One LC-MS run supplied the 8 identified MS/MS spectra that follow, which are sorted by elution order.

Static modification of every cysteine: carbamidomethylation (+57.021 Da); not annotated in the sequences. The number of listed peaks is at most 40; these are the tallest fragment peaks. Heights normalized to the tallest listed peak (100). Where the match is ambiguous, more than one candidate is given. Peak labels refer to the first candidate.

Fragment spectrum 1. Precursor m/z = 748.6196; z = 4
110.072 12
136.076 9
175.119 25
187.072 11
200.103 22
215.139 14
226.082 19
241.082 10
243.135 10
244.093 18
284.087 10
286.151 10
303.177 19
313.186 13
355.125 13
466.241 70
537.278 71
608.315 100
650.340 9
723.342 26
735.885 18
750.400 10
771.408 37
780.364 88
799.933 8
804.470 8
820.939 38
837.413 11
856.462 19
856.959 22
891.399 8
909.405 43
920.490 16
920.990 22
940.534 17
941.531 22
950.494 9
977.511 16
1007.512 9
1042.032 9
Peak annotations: {"175.119": "y1", "303.177": "y2", "466.241": "y3", "537.278": "y4", "608.315": "y5", "723.342": "y6", "780.364": "y7", "909.405": "y8", "243.135": "b2", "837.413": "b8", "950.494": "b9", "1007.512": "b10", "735.885": "b14^2+", "771.408": "b15^2+", "820.939": "b16^2+", "856.462": "b17^2+", "920.490": "b18^2+", "977.511": "b19^2+", "1042.032": "b20^2+", "286.151": "y2-17", "891.399": "y8-18", "215.139": "a2", "187.072": "int(EG)", "200.103": "int(AQ)", "226.082": "int(NE-18)", "244.093": "int(NE)", "110.072": "immonium H", "136.076": "immonium Y", "856.959": "b17^2+ 13C", "920.990": "b18^2+ 13C"}
Rank 1: [Acetyl]-LSGTEAHVLGLVNHAVAQNEEGDAAYQR (confidence 0.99)
Molecular formula: C127H199N39O45
Backbone bonds with an ion: 18 of 27
Organism: Homo sapiens
Order not shown by the fragments: L1-S2, G3-V8, L11-H14

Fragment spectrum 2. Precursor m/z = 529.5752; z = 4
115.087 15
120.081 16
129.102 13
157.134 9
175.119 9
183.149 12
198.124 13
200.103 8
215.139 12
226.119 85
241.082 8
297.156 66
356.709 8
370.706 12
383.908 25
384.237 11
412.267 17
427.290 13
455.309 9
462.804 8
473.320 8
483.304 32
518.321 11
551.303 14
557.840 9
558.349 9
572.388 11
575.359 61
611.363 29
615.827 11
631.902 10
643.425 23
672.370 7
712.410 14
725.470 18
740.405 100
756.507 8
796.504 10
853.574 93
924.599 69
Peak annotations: {"473.320": "y4", "572.388": "y5", "643.425": "y6", "756.507": "y7", "427.290": "y8^2+", "924.599": "y9", "462.804": "y9^2+", "575.359": "y11^2+", "383.908": "y11^3+", "631.902": "y12^2+", "412.267": "b4", "483.304": "b5", "611.363": "b6", "740.405": "b7", "370.706": "b7^2+", "129.102": "y1-18", "455.309": "y4-18", "518.321": "y10-17^2+", "198.124": "b4-17^2+", "712.410": "a7", "200.103": "int(AQ)", "226.119": "int(PQ)", "297.156": "int(PQA)"}
Rank 1: ARALAQEILPQAPIAVRLGK (confidence 0.99)
Molecular formula: C95H167N29O25
Backbone bonds with an ion: 12 of 19
Organism: Homo sapiens
Order not shown by the fragments: A1-L4, P10-Q11, R17-K20

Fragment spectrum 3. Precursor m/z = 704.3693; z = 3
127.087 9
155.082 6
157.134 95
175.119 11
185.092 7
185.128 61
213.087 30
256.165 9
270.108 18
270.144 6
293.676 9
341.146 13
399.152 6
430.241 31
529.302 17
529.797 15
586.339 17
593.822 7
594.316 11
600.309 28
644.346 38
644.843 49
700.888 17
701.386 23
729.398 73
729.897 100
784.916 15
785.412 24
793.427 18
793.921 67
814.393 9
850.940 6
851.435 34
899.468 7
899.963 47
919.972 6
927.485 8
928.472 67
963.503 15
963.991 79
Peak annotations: {"175.119": "y1", "430.241": "y4", "586.339": "y5", "293.676": "y5^2+", "529.302": "y9^2+", "593.822": "y10^2+", "644.346": "y11^2+", "700.888": "y12^2+", "729.398": "y13^2+", "793.921": "y14^2+", "851.435": "y15^2+", "899.963": "y16^2+", "928.472": "y17^2+", "963.991": "y18^2+", "185.128": "b2", "256.165": "b3", "814.393": "y7-17", "927.485": "y8-17", "784.916": "y14-18^2+", "785.412": "y14-17^2+", "157.134": "a2", "127.087": "int(GP-28)", "155.082": "int(GP)", "185.092": "int(PS)", "213.087": "int(PD)", "270.108": "int(GPD)", "341.146": "int(AGPD)", "399.152": "int(GPDQ[Deamidated])", "644.843": "y11^2+ 13C", "701.386": "y12^2+ 13C", "729.897": "y13^2+ 13C"}
Rank 1: ALAGPDQ[Deamidated]GITEILMNRPSAR (confidence 0.95)
Molecular formula: C89H151N27O30S
Backbone bonds with an ion: 13 of 19
Organism: Homo sapiens
Order not shown by the fragments: A1-L2, I12-N15, P17-A19

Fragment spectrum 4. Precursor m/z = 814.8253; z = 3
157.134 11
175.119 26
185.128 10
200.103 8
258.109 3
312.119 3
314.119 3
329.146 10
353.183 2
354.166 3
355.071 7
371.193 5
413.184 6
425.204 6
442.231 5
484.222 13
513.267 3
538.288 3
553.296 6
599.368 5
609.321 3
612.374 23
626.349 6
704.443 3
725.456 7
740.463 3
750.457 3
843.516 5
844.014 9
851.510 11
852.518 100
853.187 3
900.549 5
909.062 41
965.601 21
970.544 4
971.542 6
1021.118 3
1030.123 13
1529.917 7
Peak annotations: {"175.119": "y1", "704.443": "y13^2+", "852.518": "y16^2+", "909.062": "y17^2+", "965.601": "y18^2+", "1030.123": "y19^2+", "185.128": "b2", "513.267": "b5", "626.349": "b6", "843.516": "y16-18^2+", "900.549": "y17-17^2+", "1021.118": "y19-18^2+", "609.321": "b6-17", "157.134": "a2", "200.103": "int(AQ)", "258.109": "int(QE)", "329.146": "int(AQE)", "353.183": "int(QEI-18)", "371.193": "int(QEI)", "442.231": "int(LAQE)", "844.014": "y16-18^2+ 13C"}
Rank 1: ALAQEILPQAPIAVRLGKVAIDR (confidence 0.90)
Molecular formula: C110H192N32O30
Backbone bonds with an ion: 7 of 22
Organism: Homo sapiens
Order not shown by the fragments: A1-L2, A3-Q4, P8-A10, P11-D22

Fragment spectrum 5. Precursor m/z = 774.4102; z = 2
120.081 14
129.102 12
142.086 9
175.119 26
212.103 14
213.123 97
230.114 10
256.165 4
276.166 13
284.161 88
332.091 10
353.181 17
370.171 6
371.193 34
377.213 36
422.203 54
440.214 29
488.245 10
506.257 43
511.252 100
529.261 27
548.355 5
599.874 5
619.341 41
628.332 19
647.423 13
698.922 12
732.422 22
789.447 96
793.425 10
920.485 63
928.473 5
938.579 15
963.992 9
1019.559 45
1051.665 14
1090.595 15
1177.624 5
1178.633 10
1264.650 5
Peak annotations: {"175.119": "y1", "276.166": "y2", "377.213": "y3", "506.257": "y4", "619.341": "y5", "732.422": "y6", "789.447": "y7", "920.485": "y8", "1019.559": "y9", "1090.595": "y10", "1177.624": "y11", "1264.650": "y12", "142.086": "b1", "213.123": "b2", "284.161": "b3", "371.193": "b4", "529.261": "b6", "628.332": "b7", "488.245": "y4-18", "353.181": "b4-18", "440.214": "b5-18", "511.252": "b6-18", "256.165": "a3", "212.103": "int(AAS-18)", "230.114": "int(AAS)"}
Rank 1: [Acetyl]-VAASSAVMGLIETTR (confidence 0.99)
Molecular formula: C65H114N18O23S
Backbone bonds with an ion: 14 of 14
Organism: Homo sapiens
Order not shown by the fragments: none

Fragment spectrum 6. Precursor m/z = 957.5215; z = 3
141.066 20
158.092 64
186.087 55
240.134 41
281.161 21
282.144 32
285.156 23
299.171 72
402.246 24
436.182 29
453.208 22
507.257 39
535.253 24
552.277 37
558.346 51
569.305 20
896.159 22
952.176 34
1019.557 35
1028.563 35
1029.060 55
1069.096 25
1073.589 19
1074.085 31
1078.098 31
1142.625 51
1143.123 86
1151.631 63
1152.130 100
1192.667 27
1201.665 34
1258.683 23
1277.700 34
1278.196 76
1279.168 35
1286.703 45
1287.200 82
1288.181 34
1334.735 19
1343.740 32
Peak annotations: {"402.246": "y3", "558.346": "y4", "1028.563": "y17^2+", "1078.098": "y18^2+", "1151.631": "y19^2+", "1286.703": "y22^2+", "186.087": "b2", "299.171": "b3", "569.305": "b6", "1019.557": "y17-18^2+", "1069.096": "y18-18^2+", "1142.625": "y19-18^2+", "1143.123": "y19-17^2+", "1277.700": "y22-18^2+", "1334.735": "y23-17^2+", "281.161": "b3-18", "282.144": "b3-17", "453.208": "b5-17", "552.277": "b6-17", "158.092": "a2", "285.156": "int(LGN)", "1029.060": "y17^2+ 13C", "1152.130": "y19^2+ 13C", "1278.196": "y22-18^2+ 13C", "1287.200": "y22^2+ 13C"}
Rank 1: NALGNVFVSELLETLAQLREDRQVR (confidence 0.90)
Molecular formula: C124H208N38O40
Backbone bonds with an ion: 7 of 24
Organism: Homo sapiens
Order not shown by the fragments: N1-A2, G4-V6, S9-D21, Q23-R25

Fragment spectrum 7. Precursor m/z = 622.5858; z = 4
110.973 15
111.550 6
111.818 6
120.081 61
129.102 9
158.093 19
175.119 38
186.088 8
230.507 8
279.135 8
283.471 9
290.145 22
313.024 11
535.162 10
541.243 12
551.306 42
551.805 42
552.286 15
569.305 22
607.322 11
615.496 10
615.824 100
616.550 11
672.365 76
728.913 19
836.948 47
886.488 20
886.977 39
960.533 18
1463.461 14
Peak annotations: {"175.119": "y1", "290.145": "y2", "551.306": "y9^2+", "615.824": "y10^2+", "672.365": "y11^2+", "728.913": "y12^2+", "836.948": "y14^2+", "886.488": "y15^2+", "186.088": "b2", "569.305": "b6", "607.322": "y10-17^2+", "552.286": "b6-17", "158.093": "a2", "120.081": "immonium F", "551.805": "y9^2+ 13C"}
Rank 1: NALGNVFVSELLETLAQLREDR (confidence 0.90)
Molecular formula: C108H179N31O36
Backbone bonds with an ion: 10 of 21
Organism: Homo sapiens
Order not shown by the fragments: N1-A2, L3-V6, S9-E10, T14-E20

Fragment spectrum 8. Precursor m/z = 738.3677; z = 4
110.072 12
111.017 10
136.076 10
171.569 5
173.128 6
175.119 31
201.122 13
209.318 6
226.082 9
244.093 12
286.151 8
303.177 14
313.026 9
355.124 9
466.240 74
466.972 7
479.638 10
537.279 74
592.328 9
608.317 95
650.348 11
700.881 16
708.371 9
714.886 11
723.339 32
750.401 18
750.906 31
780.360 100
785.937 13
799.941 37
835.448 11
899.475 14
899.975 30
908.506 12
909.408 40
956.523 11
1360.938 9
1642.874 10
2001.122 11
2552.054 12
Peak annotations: {"175.119": "y1", "303.177": "y2", "466.240": "y3", "537.279": "y4", "608.317": "y5", "723.339": "y6", "780.360": "y7", "909.408": "y8", "201.122": "b2", "714.886": "b14^2+", "750.401": "b15^2+", "799.941": "b16^2+", "835.448": "b17^2+", "899.475": "b18^2+", "956.523": "b19^2+", "286.151": "y2-17", "173.128": "a2", "226.082": "int(NE-18)", "244.093": "int(NE)", "110.072": "immonium H", "136.076": "immonium Y", "750.906": "b15^2+ 13C", "899.975": "b18^2+ 13C"}
Rank 1: LSGTEAHVLGLVNHAVAQNEEGDAAYQR at M+1 (confidence 0.90)
Molecular formula: C125H197N39O44
Backbone bonds with an ion: 15 of 27
Organism: Homo sapiens
Order not shown by the fragments: L1-S2, G3-H14

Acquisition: Sample from Homo sapiens. Protease used: trypsin. Fragmentation: HCD.